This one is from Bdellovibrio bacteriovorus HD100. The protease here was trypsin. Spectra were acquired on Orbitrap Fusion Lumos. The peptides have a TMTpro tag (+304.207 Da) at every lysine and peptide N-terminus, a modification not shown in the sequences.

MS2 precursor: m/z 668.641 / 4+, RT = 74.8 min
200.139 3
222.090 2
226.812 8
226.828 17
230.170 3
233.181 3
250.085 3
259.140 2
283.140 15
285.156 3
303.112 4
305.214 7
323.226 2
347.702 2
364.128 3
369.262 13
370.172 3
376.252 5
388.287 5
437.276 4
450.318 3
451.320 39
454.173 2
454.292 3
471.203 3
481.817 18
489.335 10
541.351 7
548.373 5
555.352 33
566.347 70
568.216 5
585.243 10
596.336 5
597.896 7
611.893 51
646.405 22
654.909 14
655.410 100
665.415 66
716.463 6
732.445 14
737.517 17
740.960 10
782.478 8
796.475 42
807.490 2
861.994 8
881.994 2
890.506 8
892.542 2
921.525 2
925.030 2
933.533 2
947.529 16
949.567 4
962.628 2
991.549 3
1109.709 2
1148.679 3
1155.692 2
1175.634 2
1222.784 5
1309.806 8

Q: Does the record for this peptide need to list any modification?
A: None.

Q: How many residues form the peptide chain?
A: 16 amino acid residues.

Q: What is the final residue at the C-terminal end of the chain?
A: Lysine, i.e. K.

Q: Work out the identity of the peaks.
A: 655.41: b6++ | 566.35: y2 | 665.42: y3 | 611.89: b5++ | 796.48: b9++ | 451.32: y1 | 555.35: b4++ | 646.41: b6-H2O++ | 481.82: b3++ | 737.52: b1 | 947.53: b12++ | 283.14: int(PGQ) | 732.45: b8++ | 369.26: b1++ | 585.24: int(PGQMGN) | 890.51: b11++ | 861.99: b10++ | 1309.81: b6 | 305.21: tag ion | 1222.78: b5 | 949.57: y6 | 303.11: int(MGN) | 370.17: int(SPGQ) | 471.20: int(PGQMG) | 285.16: int(GNI) | 881.99: b11-NH3++ | 962.63: b3 | 892.54: y5

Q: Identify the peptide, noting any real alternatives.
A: KPQFLSPGQMGNIVDK
Assignment confidence: 0.99

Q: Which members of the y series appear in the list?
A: y1, y2, y3, y5 and y6.